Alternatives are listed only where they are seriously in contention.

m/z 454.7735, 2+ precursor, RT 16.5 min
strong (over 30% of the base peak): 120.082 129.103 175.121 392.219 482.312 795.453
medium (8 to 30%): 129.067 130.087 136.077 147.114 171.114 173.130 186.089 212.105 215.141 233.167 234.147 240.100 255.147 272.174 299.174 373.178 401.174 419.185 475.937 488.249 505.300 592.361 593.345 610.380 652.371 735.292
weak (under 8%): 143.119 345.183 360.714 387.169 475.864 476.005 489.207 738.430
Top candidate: LGQQPLPR
Probability correct: 99%
PTMs: none | Elemental formula: C40H69N13O11 | Mass error: +9.3 ppm | Explained intensity: 37% | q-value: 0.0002 | Protein's organism: Homo sapiens
What each peak is:
a2 143.119
b2 171.114
y1 175.121
y2-NH3 255.147
y2 272.174
b3 299.174
y4 482.312
y5-NH3 593.345
y6 738.430
y7 795.453

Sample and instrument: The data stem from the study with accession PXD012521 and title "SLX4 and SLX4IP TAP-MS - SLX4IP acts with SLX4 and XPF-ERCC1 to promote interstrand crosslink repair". The sample derives from Homo sapiens. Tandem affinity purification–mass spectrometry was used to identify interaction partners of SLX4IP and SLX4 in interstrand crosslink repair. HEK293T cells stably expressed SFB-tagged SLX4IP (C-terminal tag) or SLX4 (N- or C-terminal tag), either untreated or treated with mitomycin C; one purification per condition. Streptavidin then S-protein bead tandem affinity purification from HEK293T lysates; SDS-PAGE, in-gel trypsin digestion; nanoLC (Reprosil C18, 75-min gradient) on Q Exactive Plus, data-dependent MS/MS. Sample details: strain: HEK293T; material: cells; treatment: untreated; extract: tandem affinity purification (streptavidin and S-protein beads). Proteolytic enzyme: trypsin. How were the ions fragmented? By HCD.